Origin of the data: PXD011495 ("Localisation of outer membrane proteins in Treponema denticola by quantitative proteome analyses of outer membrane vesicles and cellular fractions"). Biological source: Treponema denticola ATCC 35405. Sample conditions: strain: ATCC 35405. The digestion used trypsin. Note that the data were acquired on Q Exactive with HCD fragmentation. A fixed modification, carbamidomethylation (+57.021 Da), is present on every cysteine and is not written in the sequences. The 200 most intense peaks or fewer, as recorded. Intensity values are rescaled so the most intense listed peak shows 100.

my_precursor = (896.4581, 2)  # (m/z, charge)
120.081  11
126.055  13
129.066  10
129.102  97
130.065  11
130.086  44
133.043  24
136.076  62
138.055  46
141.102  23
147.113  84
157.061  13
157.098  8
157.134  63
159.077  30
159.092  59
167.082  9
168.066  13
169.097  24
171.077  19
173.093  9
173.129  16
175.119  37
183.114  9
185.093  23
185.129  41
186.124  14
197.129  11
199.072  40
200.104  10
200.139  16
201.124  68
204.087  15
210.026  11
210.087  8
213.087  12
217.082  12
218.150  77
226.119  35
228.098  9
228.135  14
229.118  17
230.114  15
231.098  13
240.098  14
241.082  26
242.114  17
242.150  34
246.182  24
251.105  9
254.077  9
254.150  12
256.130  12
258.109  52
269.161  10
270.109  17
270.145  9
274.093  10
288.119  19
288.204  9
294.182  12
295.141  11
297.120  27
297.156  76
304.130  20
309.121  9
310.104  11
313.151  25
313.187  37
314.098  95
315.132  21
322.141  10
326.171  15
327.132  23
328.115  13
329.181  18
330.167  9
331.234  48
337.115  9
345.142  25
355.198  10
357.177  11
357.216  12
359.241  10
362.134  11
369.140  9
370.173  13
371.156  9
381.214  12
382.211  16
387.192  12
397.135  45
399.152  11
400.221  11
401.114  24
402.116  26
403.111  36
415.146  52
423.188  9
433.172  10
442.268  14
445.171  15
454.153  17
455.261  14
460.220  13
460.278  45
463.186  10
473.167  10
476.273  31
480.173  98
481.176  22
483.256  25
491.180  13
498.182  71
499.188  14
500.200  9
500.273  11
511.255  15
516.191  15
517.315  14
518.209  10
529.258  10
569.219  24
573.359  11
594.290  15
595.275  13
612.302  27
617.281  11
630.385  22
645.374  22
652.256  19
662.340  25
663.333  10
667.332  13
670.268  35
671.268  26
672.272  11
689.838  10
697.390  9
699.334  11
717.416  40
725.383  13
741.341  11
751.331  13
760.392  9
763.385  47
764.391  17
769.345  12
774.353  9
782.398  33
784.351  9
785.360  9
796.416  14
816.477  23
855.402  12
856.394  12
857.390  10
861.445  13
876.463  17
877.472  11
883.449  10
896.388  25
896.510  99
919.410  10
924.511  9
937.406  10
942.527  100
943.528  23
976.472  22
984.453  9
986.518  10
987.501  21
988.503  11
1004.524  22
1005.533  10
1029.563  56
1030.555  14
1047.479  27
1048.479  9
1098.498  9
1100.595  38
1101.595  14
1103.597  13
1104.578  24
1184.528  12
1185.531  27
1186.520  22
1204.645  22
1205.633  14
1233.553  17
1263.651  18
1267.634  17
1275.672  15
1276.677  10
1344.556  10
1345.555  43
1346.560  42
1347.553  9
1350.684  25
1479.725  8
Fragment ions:
147.113  y1 +K
218.150  y2 +A
331.234  y3 +L
460.278  y4 +E
573.359  y5 +I
630.385  y6 +G
717.416  y7 +S
942.527  y9 +PQ
1029.563  y10 +S
1100.595  y11 +A
1263.651  y12 +Y
1350.684  y13 +S
1479.725  y14 +E
185.129  b2 +AL
313.187  b3 +Q
529.258  b5 +ES
129.102  y1-H2O
130.086  y1-NH3
200.139  y2-H2O
201.124  y2-NH3
442.268  y4-H2O
924.511  y9-H2O
667.332  y13-NH3(2+)
511.255  b5-H2O
157.134  a2
256.130  internal-ASP
295.141  internal-SPQ-H2O
304.130  internal-SYA-H2O
313.151  internal-SPQ
322.141  internal-SYA
327.132  internal-QES-H2O
345.142  internal-QES
370.173  internal-PQSG
483.256  internal-PQSGI
612.302  internal-PQSGIE
136.076  Y immonium
943.528  y9+i
1101.595  y11+i
Match: ALQESYASPQSGIELAK
Match confidence: confident
Chemical formula: C78H126N20O28 | Calculated monoisotopic mass: 1790.9050 Da | Precursor error: -1.9 ppm | Bond coverage: 14 of 16 | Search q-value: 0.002 | Organism: Treponema denticola